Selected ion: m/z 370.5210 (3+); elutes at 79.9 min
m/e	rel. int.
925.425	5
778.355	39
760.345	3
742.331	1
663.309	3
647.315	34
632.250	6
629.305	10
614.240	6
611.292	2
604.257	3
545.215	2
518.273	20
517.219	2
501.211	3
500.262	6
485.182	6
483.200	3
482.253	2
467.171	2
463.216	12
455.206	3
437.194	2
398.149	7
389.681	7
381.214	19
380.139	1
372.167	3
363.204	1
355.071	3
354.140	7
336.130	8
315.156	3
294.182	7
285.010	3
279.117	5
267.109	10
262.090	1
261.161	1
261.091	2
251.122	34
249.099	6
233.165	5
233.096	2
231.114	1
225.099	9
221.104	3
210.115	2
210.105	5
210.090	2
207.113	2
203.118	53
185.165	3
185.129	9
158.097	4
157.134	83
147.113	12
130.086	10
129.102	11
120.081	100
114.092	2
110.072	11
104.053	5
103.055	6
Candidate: AIFMEHSFK
Confidence: 99%
PTMs: none | Theoretical neutral mass: 1108.5376 Da | Share of listed intensity explained: 81% | Protein: Guanylate-binding protein 6 (GBP6, Q6ZN66) | Position in protein: 365-373 | Species: Homo sapiens | Observed mass: 1108.541 Da
Matched peaks:
147.113: y1
294.182: y2
381.214: y3
518.273: y4
647.315: y5
778.355: y6
389.681: y6++
925.425: y7
463.216: y7++
185.129: b2
129.102: y1-H2O
130.086: y1-NH3
363.204: y3-H2O
500.262: y4-H2O
629.305: y5-H2O
315.156: y5-H2O++
760.345: y6-H2O
157.134: a2
225.099: int. HS
233.096: int. ME-CO
233.165: int. IF-CO
249.099: int. EH-H2O
251.122: int. FM-CO
261.091: int. ME
261.161: int. IF
267.109: int. EH
279.117: int. FM
336.130: int. EHS-H2O
354.140: int. EHS
372.167: int. HSF
380.139: int. MEH-H2O
398.149: int. MEH
485.182: int. MEHS
501.211: int. EHSF
545.215: int. FMEH
104.053: imm(M)
110.072: imm(H)
120.081: imm(F)

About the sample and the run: The analysed material came from Homo sapiens. Recorded for this sample: material: stimulated saliva; extract: LysC and trypsin digest; method: nano-LC C18 reversed phase, Q Exactive HF, top12 DDA HCD. The fragments were produced by HCD.